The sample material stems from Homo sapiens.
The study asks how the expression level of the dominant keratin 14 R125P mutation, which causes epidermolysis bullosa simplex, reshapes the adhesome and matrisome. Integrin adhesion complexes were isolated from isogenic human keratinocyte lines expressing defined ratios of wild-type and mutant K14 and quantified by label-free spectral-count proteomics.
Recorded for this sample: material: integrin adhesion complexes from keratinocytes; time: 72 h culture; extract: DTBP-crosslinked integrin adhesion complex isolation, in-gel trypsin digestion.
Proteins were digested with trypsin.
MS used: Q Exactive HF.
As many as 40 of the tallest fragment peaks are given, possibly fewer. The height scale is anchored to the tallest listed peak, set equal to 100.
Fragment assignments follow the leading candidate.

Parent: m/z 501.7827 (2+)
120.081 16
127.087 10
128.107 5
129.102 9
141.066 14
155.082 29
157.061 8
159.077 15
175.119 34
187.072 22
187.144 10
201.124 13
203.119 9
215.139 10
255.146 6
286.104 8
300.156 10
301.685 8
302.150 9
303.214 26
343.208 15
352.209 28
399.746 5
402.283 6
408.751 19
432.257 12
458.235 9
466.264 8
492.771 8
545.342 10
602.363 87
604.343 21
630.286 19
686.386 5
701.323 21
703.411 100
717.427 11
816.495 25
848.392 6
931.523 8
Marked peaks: a2 (159.077), y1 (175.119), b2 (187.072), LT-CO internal (187.144), LT internal (215.139), b3 (300.156), y5²⁺ (301.685), y2 (303.214), y6-H2O²⁺ (343.208), y6²⁺ (352.209), y7-H2O²⁺ (399.746), y7²⁺ (408.751), y3 (432.257), y8²⁺ (466.264), y4 (545.342), y5 (602.363), y6-NH3 (686.386), y6 (703.411), y7 (816.495), y8 (931.523)
Match: ADLTGLEKR (99%)
Mods: none
Calculated monoisotopic mass: 1001.5506 Da
Precursor error: +0.3 ppm
Bonds covered: 8 of 8
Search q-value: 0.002
Peptide ends: one end was not made by the enzyme
Residues whose order the peaks leave open: none